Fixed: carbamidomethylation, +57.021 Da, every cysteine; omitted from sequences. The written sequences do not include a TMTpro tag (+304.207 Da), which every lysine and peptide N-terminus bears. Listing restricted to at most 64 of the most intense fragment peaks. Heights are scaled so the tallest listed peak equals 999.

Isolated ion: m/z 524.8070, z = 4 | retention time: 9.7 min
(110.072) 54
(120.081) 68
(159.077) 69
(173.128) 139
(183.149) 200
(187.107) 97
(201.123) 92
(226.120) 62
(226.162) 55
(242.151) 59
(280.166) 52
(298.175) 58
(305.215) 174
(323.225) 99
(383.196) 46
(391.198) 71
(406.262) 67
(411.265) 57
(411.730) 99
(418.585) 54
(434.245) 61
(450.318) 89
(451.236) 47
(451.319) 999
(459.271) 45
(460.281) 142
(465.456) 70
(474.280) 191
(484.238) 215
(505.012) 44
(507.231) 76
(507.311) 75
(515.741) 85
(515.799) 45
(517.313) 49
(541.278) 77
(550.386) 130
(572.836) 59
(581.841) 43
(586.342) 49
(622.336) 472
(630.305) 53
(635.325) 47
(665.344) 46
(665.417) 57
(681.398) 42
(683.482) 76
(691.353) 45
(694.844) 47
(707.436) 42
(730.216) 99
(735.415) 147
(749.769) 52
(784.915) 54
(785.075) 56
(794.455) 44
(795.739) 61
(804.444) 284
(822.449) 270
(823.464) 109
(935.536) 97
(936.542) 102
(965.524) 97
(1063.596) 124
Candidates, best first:
1) TTDLSIQPLSADVK [confident]
Elemental formula: C80[13C]14H160N18[15N]4O30; Precursor error: -1.6 ppm; Matched intensity: 61%; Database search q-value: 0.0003
Interpreted peaks:
159.077,SA internal
173.128,LS-CO internal
201.123,LS internal
226.120,QP internal
226.162,y1^2
242.151,IQ internal
280.166,PLS-H2O internal
298.175,PLS internal
305.215,cleaved tag
406.262,b1
451.319,y1
460.281,y6-NH3^2
484.238,PLSAD internal
507.311,b2
517.313,y7^2
550.386,y2
572.836,y8-NH3^2
622.336,b3
665.417,y3
681.398,y10^2
735.415,b4
794.455,a5
804.444,b5-H2O
822.449,b5
935.536,b6
936.542,b6 M+1
1063.596,b7

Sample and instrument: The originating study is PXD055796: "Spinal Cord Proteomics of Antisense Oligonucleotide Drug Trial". The sample was taken from Homo sapiens. Conditions of this sample: run type: fraction series; material: spinal cord tissue; extract: high-pH reversed-phase peptide fraction; fraction: 87. The protein sample was treated with trypsin for digestion. MS instrument: Orbitrap Astral | fragmentation: HCD.